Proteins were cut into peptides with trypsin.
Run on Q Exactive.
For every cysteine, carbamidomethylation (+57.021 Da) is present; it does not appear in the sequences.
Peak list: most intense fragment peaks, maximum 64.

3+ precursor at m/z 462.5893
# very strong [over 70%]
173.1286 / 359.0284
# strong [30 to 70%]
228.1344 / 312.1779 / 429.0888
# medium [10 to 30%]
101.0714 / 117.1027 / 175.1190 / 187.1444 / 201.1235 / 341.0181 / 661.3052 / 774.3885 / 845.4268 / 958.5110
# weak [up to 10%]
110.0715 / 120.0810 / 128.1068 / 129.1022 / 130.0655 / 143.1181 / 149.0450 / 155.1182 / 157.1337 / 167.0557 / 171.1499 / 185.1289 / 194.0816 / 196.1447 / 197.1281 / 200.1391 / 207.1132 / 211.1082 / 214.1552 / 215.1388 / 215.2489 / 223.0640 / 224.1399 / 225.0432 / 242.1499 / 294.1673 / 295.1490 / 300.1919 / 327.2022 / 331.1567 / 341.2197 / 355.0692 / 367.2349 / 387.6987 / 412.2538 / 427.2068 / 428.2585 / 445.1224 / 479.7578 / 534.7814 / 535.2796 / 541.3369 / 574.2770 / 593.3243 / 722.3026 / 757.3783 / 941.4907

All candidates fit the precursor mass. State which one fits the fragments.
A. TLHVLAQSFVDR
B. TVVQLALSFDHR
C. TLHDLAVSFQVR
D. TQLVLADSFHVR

Option B, TVVQLALSFDHR. Matching b and y ions: 2 for A, 15 for B, 2 for C and 1 for D.

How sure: 99%
Labelled peaks:
ion	m/z
imm Q	101.0714
imm H	110.0715
imm F	120.0810
int LA-CO	157.1337
a2	173.1286
y1	175.1190
int LA	185.1289
int VQ-CO	200.1391
b2	201.1235
int QL-CO	214.1552
int VQ	228.1344
int QL	242.1499
y2-H2O	294.1673
y2-NH3	295.1490
b3	300.1919
y2	312.1779
int VVQ	327.2022
y5(2+)	331.1567
int VQL	341.2197
y6(2+)	387.6987
int VQLA	412.2538
y3	427.2068
y8(2+)	479.7578
y9-H2O(2+)	534.7814
y9-NH3(2+)	535.2796
b5	541.3369
y4	574.2770
y10(2+)	593.3243
y5	661.3052
y6	774.3885
y7	845.4268
y8-NH3	941.4907
y8	958.5110